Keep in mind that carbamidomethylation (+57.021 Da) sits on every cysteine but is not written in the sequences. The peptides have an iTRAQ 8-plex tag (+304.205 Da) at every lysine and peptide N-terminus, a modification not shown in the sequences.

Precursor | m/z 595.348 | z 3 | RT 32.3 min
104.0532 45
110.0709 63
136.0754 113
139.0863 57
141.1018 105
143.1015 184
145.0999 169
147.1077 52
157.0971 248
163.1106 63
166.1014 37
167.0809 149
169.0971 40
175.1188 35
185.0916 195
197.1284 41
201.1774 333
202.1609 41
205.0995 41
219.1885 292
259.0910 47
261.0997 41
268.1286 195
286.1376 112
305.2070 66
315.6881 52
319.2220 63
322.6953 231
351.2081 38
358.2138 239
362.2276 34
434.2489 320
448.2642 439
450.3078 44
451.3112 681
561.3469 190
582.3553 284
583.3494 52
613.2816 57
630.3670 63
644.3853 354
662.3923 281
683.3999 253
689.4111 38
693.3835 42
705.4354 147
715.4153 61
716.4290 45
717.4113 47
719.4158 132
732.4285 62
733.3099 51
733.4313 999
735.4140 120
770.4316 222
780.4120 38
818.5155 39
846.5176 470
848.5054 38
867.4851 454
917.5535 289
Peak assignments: 451.3112 is y1 | 582.3553 is y2 | 683.3999 is y3 | 770.4316 is y4 | 867.4851 is y5 | 434.2489 is y5++ | 448.2642 is b1 | 561.3469 is b2 | 662.3923 is b3 | 733.4313 is b4 | 846.5176 is b5 | 917.5535 is b6 | 644.3853 is b3-H2O | 715.4153 is b4-H2O | 705.4354 is a4 | 141.1018 is int AP-CO | 157.0971 is int PS-CO | 167.0809 is int PS-H2O | 169.0971 is int AP | 185.0916 is int PS | 268.1286 is int PST-H2O | 286.1376 is int PST | 104.0532 is immonium M
Proposed sequence: E[Methyl]ITALAPSTMK, probability 90%
Mods: methylation on E1; Molecular formula: C65[13C]14H138N18[15N]2O23S; Share of listed intensity explained: 67%; Backbone bonds with an ion: 10 of 10; Stretches of unproven order: none

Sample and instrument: The enzyme used for digestion was trypsin. The instrument used was Q Exactive.